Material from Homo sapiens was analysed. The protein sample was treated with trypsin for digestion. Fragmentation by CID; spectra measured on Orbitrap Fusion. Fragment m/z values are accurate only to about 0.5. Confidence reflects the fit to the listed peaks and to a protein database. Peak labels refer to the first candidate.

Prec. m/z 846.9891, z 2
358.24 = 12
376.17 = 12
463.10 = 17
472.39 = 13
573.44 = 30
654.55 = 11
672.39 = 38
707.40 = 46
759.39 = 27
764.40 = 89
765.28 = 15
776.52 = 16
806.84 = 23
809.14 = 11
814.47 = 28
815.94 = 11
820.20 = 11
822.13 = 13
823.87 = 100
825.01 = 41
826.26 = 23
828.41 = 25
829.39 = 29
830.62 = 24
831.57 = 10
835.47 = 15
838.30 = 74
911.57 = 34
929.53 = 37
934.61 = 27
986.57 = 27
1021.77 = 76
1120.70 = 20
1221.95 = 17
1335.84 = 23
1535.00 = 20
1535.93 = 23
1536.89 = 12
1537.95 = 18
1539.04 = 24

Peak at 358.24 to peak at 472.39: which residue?
A gap of 114.15 fits asparagine (N), residue mass 114.04.

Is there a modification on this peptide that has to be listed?
Yes, the following: a TMT 6/10/11-plex tag on the N-terminus, acetylation on K6 and a TMT 6/10/11-plex tag on K11.

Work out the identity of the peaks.
b1 at 358.24, y1 at 376.17, b2 at 472.39, b3 at 573.44, b4 at 672.39, y4 at 707.40, b5 at 759.39, y5 at 764.40, y5 13C at 765.28, parent-H2O^2 at 838.30, b6-H2O at 911.57, b6 at 929.53, y6 at 934.61, b7 at 986.57, y7 at 1021.77, y8 at 1120.70, y10 at 1335.84

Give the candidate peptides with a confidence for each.
(+229.16)-QNTVSK(+42.01)GPFSK(+229.16), probability 0.99

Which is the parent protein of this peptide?
Histone acetyltransferase KAT6A (KAT6A, Q92794), residues 345 to 355.

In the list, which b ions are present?
b1, b2, b3, b4, b5, b6 and b7.

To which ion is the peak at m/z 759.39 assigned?
The ion b5 gives the peak at m/z 759.39; it corresponds to the first 5 residues (QNTVS), charge 1+.

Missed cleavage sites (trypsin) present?
No, none.